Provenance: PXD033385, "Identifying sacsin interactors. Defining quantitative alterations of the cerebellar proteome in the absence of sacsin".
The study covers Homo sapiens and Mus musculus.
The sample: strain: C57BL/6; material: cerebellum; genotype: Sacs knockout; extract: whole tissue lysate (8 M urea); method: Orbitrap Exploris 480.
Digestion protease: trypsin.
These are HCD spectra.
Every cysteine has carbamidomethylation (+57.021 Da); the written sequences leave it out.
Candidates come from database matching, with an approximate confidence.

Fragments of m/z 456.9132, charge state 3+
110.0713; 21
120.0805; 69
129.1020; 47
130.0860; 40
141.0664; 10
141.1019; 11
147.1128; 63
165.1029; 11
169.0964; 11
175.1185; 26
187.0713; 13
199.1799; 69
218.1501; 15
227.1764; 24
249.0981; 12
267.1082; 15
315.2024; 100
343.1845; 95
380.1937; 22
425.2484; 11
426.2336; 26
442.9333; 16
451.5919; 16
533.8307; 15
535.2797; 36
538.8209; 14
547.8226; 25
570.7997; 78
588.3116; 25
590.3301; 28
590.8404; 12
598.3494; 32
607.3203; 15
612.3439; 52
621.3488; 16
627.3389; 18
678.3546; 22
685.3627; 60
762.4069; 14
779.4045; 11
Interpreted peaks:
m/z 147.11: y1 +K
m/z 218.15: y2 +A
m/z 315.20: y3 +P
m/z 590.33: y5 +FQ
m/z 762.41: y7 +AT
m/z 380.19: b3 +IEH
m/z 607.32: b5 +LN
m/z 678.35: b6 +A
m/z 779.40: b7 +T
m/z 129.10: y1-H2O
m/z 130.09: y1-NH3
m/z 425.25: y4-H2O
m/z 426.23: y4-NH3
m/z 110.07: immonium H
m/z 120.08: immonium F
Peptide: IEHLNATFQPAK (prob. 0.99)
Elemental formula: C62H97N17O18 | Calculated monoisotopic mass: 1367.7197 Da | Bond coverage: 7 of 11 | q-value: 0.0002 | Order taken from the database: I1-H3, L4-N5, F8-Q9